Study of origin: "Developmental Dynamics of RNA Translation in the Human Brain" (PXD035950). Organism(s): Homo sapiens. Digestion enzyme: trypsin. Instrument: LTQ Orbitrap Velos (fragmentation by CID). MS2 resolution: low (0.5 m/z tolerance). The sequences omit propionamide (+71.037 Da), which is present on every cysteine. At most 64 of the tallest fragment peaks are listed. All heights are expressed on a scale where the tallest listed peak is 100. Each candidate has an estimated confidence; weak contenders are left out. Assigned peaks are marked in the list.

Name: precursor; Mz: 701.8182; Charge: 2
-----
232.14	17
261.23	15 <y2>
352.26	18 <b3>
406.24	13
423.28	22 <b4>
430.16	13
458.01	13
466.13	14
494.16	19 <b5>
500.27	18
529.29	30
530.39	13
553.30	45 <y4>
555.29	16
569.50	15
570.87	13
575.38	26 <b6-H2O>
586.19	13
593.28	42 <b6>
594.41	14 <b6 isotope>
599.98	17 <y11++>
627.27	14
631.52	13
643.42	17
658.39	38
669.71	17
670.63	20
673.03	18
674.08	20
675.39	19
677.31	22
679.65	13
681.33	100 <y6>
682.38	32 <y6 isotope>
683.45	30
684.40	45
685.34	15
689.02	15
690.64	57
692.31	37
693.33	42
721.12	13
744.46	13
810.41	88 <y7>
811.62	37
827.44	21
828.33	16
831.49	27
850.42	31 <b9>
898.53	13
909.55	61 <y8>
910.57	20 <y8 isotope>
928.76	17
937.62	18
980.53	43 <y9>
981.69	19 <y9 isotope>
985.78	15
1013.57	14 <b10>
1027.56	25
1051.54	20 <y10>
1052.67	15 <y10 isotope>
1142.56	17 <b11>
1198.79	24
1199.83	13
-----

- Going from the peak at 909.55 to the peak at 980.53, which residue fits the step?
  Spacing 70.98 -> alanine (A), residue mass 71.04.

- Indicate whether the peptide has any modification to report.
  Yes, it has oxidation on M2.

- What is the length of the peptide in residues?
  It contains 13 residues.

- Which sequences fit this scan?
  {"GM[Oxidation]FAAVEGAYENK": "99%"}

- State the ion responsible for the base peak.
  The identity of the m/z 681.33 peak is y6: the last 6 residues (GAYENK), charge 1+.

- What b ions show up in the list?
  b3, b4, b5, b6, b9, b10 and b11.